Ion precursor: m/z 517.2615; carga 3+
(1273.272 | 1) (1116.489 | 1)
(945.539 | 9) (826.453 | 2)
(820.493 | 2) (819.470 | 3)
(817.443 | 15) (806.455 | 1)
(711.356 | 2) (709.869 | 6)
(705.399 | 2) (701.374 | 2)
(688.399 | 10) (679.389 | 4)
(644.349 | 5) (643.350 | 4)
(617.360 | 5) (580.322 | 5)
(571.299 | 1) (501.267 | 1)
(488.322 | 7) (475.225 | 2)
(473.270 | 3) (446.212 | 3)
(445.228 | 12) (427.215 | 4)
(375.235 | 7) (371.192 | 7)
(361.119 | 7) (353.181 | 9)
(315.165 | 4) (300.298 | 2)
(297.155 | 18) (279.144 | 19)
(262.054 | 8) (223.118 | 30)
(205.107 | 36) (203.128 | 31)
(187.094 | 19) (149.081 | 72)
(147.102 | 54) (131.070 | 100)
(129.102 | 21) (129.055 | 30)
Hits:
- MMDNIKEAEISLR	90%
Mods: none
Calculated monoisotopic mass: 1548.7640 Da
Cleavages seen: 8 of 12
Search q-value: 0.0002
Taxon: Plasmodium falciparum
Neutral mass: 1548.763 Da
Fragment matches: [(375.235, "y3+"), (488.322, "y4+"), (617.360, "y5+"), (688.399, "y6+"), (817.443, "y7+"), (945.539, "y8+"), (473.270, "y8++"), (644.349, "y11++"), (709.869, "y12++")]

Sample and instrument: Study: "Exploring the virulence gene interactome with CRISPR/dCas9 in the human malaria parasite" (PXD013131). This sample is of Plasmodium falciparum 3D7 origin. The study identifies proteins associated with var virulence gene regulatory elements in Plasmodium falciparum by targeting a tagged, catalytically inactive Cas9 to var promoters or introns, cross-linking, and immunoprecipitating chromatin for label-free proteomics. A non-targeted dCas9 strain served as background control, with replicate immunoprecipitations per strain. The sample: strain: 3D7. Enzyme: trypsin. MS/MS on Q Exactive HF-X, fragmentation by HCD.